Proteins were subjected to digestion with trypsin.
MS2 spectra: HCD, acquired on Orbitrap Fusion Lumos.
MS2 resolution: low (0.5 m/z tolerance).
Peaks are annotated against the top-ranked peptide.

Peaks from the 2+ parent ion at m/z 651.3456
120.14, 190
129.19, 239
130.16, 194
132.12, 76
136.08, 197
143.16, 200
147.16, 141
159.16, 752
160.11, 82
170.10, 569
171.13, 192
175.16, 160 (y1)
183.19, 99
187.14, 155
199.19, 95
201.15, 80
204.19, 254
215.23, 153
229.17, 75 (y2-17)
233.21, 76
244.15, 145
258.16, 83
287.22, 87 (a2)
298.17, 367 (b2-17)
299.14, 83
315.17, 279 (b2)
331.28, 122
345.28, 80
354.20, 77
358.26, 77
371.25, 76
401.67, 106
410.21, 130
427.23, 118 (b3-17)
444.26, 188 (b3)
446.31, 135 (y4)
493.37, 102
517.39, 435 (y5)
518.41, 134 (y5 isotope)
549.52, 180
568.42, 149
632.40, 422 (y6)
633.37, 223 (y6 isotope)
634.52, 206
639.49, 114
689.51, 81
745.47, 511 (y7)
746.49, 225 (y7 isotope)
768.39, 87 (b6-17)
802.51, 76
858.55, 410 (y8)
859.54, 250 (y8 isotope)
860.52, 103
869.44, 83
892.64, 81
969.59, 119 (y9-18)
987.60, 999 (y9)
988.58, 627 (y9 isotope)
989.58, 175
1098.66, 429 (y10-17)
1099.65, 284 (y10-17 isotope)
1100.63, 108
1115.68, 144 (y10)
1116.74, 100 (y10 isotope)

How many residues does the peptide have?
It has 11 residues.

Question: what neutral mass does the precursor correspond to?
From (m/z − 1.00728) × 2 we get 1300.677 Da.

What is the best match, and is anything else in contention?
WQELLDASLAR, 0.99

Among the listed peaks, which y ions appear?
y1, y4, y5, y6, y7, y8, y9 and y10.

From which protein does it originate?
Spectrin alpha chain (A0A913XIN2), residues 2011 to 2021.

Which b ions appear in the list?
b2 and b3.